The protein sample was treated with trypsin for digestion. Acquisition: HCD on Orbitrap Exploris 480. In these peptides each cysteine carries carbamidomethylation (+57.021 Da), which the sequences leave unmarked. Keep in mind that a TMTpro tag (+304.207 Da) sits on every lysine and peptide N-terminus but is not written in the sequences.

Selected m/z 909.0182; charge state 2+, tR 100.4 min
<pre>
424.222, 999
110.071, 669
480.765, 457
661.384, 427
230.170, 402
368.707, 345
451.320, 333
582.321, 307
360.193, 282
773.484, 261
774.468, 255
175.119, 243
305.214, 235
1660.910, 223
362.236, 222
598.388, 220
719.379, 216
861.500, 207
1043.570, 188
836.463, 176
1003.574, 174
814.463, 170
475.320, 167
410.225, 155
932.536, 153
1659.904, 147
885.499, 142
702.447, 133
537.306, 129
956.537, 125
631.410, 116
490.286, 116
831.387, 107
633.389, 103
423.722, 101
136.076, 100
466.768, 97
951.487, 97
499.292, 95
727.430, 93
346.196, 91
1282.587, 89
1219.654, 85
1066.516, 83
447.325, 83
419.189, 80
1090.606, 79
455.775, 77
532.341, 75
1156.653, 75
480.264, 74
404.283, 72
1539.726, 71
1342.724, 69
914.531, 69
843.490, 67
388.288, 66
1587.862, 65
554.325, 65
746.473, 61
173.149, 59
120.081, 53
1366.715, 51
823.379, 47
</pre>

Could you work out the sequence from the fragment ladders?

The precursor at m/z 909.0182, charge 2+, has a neutral mass of 1816.022 Da.

y ions read from the C-terminal end; the starting point is water plus a proton (19.018):
y1 451.320: +432.302 = K(+304.21)
y2 598.388: +147.068 = F
y3 727.430: +129.042 = E
y4 814.463: +87.033 = S
y5 885.499: +71.036 = A
y6 956.537: +71.038 = A
y7 1043.570: +87.033 = S
y8 1156.653: +113.083 = L/I
y(n) 1342.724: +186.071 = possibly W, or A + D, or E + G (order not shown)
The whole peptide (MH+) lies 474.31 above the last y ion, matching possibly A + V, or G + L/I, after taking off the terminal +304.21 (order not shown)

b ions, from the N-terminus, starting at a proton (1.007):
b1 362.236: +361.229 = G with the terminal +304.21
b2 475.320: +113.084 = L/I
b3 532.341: +57.021 = G
b4 661.384: +129.043 = E
b5 774.468: +113.084 = L/I
b6 861.500: +87.032 = S
b7 932.536: +71.036 = A
b8 1003.574: +71.038 = A
b9 1090.606: +87.032 = S
b10 1219.654: +129.048 = E
b11 1366.715: +147.061 = F
From the final b ion to the full peptide (MH+, water subtracted): 432.30 = K(+304.21)

This spectrum was matched to GLGEISAASEFK, which has a computed mass of 1816.023 Da. The mass differences alone cannot distinguish L from I.

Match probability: 99%
Assigned peaks: 120.08 (imm F); 305.21 (cleaved tag); 362.24 (b(1)); 447.33 (a(2)); 451.32 (y(1)); 475.32 (b(2)); 532.34 (b(3)); 598.39 (y(2)); 633.39 (a(4)); 661.38 (b(4)); 727.43 (y(3)); 746.47 (a(5)); 774.47 (b(5)); 814.46 (y(4)); 843.49 (b(6)-H2O); 861.50 (b(6)); 885.50 (y(5)); 914.53 (b(7)-H2O); 932.54 (b(7)); 956.54 (y(6)); 1003.57 (b(8)); 1043.57 (y(7)); 1090.61 (b(9)); 1156.65 (y(8)); 1219.65 (b(10)); 1342.72 (y(10)); 1366.72 (b(11))
Looks chimeric with: GGYHQLIIASVTDDDATVYQVR (3+), giving 175.12 (y(1)); 582.32 (b(3)); 719.38 (b(4)); 836.46 (y(7)); 951.49 (y(8)); 1066.52 (y(9)); 1282.59 (y(11)); 1539.73 (y(14)); 1659.90 (b(13))